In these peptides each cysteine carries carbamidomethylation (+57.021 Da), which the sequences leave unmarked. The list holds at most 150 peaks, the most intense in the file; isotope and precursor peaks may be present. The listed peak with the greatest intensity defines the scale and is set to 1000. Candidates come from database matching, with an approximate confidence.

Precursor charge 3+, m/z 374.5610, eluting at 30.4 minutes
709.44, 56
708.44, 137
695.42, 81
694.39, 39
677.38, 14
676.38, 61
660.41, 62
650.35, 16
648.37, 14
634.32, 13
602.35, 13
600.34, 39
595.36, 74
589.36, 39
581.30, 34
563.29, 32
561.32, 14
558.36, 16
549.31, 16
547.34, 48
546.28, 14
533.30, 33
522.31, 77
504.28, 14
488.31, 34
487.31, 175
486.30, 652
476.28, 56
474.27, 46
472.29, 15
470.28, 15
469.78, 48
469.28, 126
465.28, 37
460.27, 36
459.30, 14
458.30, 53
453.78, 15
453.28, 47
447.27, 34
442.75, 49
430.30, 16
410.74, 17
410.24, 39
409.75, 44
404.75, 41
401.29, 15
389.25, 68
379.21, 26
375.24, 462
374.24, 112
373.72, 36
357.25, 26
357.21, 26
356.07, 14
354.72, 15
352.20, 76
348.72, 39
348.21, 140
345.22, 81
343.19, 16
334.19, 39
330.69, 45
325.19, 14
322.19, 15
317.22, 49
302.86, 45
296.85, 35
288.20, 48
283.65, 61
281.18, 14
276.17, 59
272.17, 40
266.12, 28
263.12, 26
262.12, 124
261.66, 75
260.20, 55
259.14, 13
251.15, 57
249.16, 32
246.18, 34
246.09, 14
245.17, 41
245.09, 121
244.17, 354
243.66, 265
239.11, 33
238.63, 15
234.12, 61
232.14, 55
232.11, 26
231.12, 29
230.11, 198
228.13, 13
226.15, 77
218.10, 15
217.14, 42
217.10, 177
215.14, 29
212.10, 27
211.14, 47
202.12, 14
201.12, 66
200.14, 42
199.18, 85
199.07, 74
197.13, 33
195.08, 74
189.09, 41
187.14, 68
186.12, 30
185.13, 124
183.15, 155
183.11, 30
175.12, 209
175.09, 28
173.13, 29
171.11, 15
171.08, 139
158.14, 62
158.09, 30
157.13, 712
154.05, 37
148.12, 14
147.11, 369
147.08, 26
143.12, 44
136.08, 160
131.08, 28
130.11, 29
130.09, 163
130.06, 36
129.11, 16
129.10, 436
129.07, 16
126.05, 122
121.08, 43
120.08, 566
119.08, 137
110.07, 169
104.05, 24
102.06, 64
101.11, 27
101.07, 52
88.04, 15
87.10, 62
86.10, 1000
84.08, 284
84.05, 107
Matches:
- AITQLHTLPK	confident
Modified residues: none
Calculated mass: 1120.6604 Da
Precursor error: +0.6 ppm
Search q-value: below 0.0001
Organism: Nasonia vitripennis
Precursor neutral mass: 1120.661 Da
Order taken from the database: A1-I2, T3-Q4
Peak annotations: 86.10: imm L/I, 157.13: a2+, 129.10: y1-H2O+, 147.11: y1+, 244.17: y2+, 84.08: imm K-NH3, 110.07: imm H, 130.09: y1-NH3+, 708.44: y6+, 469.28: y8++, 185.13: b2+, 84.05: imm Q-NH3, 226.15: y2-H2O+, 352.20: LHT internal, 595.36: y5+, 87.10: imm L/I 13C, 158.14: a2+ 13C, 709.44: y6+ 13C, 458.30: y4+, 101.07: imm Q, 469.78: y8++ 13C, 409.75: y7-H2O++, 245.17: y2+ 13C, 334.19: LHT-H2O internal, 410.24: y7-NH3++, 101.11: imm K, 357.25: y3+, 379.21: QLH internal, 410.74: y7-NH3++ 13C, 470.28: y8++ 13C2, 354.72: y6++, 459.30: y4+ 13C, 148.12: y1+ 13C

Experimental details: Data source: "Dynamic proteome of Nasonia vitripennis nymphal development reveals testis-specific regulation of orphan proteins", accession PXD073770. Source species: Nasonia vitripennis. enzyme=trypsin. The peptides were measured on Q Exactive HF.